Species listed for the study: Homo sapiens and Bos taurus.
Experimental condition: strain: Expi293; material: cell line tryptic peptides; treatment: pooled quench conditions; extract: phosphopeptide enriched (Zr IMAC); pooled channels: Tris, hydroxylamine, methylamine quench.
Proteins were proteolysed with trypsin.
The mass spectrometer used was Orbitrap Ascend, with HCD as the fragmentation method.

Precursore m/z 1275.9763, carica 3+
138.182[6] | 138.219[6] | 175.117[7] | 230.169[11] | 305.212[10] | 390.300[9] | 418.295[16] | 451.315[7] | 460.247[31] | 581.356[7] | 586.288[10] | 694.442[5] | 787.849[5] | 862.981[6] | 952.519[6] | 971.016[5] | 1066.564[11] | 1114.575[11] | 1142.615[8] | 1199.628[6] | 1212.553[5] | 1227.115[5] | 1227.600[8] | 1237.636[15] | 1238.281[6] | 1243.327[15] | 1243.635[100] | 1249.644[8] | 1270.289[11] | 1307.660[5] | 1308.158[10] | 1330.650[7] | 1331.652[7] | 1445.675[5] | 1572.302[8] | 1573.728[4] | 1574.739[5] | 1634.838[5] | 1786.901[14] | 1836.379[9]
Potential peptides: {"[TMTpro]-IYLEENPEK[TMTpro]SETIQDTDTQSLVGS[Phospho]PSTR": "good"}
Elemental formula: C148[13C]14H264N37[15N]4O62P
Calculated monoisotopic mass: 3824.8854 Da
Mass error: +5.7 ppm
Matched intensity: 47%
Cleavages seen: 11 of 27
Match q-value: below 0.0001
Organism: Homo sapiens
Interpreted peaks: y1 (175.117) | intact tag (305.212) | a1 (390.300) | b1 (418.295) | y4 (460.247) | b2 (581.356) | y6-H3PO4 (586.288) | b3 (694.442) | b9^2+ (862.981) | b5 (952.519) | b11^2+ (971.016) | b6 (1066.564) | y11-H3PO4 (1114.575) | b15^2+ (1199.628) | y11 (1212.553) | parent-NH3^3+ (1270.289) | b17^2+ (1307.660) | b17^2+ isotope (1308.158) | y13-H3PO4 (1330.650) | y13-H3PO4 isotope (1331.652) | y14-H3PO4 (1445.675) | y15-H3PO4 (1573.728) | y15-H3PO4 isotope (1574.739) | b24-H3PO4^2+ (1634.838)